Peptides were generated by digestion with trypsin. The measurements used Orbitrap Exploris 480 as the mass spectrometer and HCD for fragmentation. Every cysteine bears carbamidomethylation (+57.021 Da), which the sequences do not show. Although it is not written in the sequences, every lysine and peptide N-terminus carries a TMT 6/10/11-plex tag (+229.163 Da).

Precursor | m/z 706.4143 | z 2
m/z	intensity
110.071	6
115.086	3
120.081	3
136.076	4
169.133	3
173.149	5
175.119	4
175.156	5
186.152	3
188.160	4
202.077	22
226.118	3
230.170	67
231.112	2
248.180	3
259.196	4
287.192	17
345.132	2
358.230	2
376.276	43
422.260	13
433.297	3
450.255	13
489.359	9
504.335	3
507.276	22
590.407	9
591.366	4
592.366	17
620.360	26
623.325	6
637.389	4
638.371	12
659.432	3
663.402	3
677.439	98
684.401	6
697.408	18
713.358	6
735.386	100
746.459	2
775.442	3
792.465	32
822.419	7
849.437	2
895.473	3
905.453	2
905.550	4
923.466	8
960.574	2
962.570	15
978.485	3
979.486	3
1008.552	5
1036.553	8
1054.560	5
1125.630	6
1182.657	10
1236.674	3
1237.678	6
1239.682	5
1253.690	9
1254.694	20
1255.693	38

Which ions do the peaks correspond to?
m/z 376.276: y1 +K
m/z 489.359: y2 +I
m/z 590.407: y3 +T
m/z 677.439: y4 +S
m/z 792.465: y5 +N(deam)
m/z 905.550: y6 +L
m/z 962.570: y7 +G
m/z 1125.630: y8 +Y
m/z 287.192: b1 +G
m/z 450.255: b2 +Y
m/z 507.276: b3 +G
m/z 620.360: b4 +L
m/z 735.386: b5 +N(deam)
m/z 822.419: b6 +S
m/z 923.466: b7 +T
m/z 1036.553: b8 +I
m/z 659.432: y4-18
m/z 775.442: y5-17
m/z 905.453: b7-18
m/z 259.196: a1
m/z 422.260: a2
m/z 592.366: a4
m/z 895.473: a7
m/z 1008.552: a8
m/z 697.408: precursor-18^2
m/z 136.076: imm(Y)
m/z 230.170: tag ion

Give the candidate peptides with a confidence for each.
GYGLN(deam)STIK, confident

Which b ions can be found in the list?
b1, b2, b3, b4, b5, b6, b7 and b8.

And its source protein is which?
Thiamine phosphate synthase (EU348_13195, A0A411DP03, Chryseobacterium indologenes), residues 127 to 135.

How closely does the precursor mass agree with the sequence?
The mass error is +1.1 ppm, as the calculated m/z is 706.4135.